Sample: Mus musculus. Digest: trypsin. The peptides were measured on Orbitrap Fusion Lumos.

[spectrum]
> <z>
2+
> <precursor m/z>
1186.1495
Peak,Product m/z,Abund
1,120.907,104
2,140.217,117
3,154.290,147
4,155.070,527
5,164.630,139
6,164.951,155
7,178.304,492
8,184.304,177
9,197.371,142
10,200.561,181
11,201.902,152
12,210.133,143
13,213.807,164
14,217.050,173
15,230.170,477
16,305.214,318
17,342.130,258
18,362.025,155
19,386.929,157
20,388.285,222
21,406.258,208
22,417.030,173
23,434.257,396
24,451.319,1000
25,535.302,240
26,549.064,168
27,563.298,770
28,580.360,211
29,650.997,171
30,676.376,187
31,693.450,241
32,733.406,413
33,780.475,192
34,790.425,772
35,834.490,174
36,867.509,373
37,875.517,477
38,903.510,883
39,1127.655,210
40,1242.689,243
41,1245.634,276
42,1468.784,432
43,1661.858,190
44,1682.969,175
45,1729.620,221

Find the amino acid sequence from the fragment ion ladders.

The precursor at m/z 1186.1495 with charge 2+ has a neutral mass of 2370.284 Da.

y ions in order from the C-terminus, measured from water plus a proton (19.018):
y1 451.319: +432.301 = K(+304.21)
y2 580.360: +129.041 = E
y3 693.450: +113.090 = L/I
y4 780.475: +87.025 = S
y5 867.509: +87.034 = S
y7 1127.655: +260.146 = perhaps F + L/I (order unknown)
y8 1242.689: +115.034 = D
y10 1468.784: +226.095 = perhaps E + P (order unknown)
From the last y ion to the intact peptide (MH+): 902.51 = unidentified residues

From a start of one proton (1.007), the b ions read from the N-terminal end:
b1 434.257: +433.250 = E with the terminal +304.21
b2 563.298: +129.041 = E
b3 676.376: +113.078 = L/I
b4 733.406: +57.030 = G
b5 790.425: +57.019 = G
b6 903.510: +113.085 = L/I

What the steps support is [+304.2071]-EELGGL<226.095>D<260.146>SSLEK[+304.2071]; they leave the rest open. Any L could be I.

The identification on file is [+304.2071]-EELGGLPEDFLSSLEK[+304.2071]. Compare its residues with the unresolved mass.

226.095: PE, 226.095 by calculation
260.146: FL, 260.152 by calculation
Whole peptide: calculated 2370.282 Da, measured 2370.284.

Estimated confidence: 99%
Matched peaks: 305.214: intact tag, 342.130: internal-PED, 406.258: a1, 434.257: b1, 451.319: y1, 535.302: a2, 563.298: b2, 580.360: y2, 676.376: b3, 693.450: y3, 733.406: b4, 780.475: y4, 790.425: b5, 867.509: y5, 875.517: a6, 903.510: b6, 1127.655: y7, 1242.689: y8, 1468.784: y10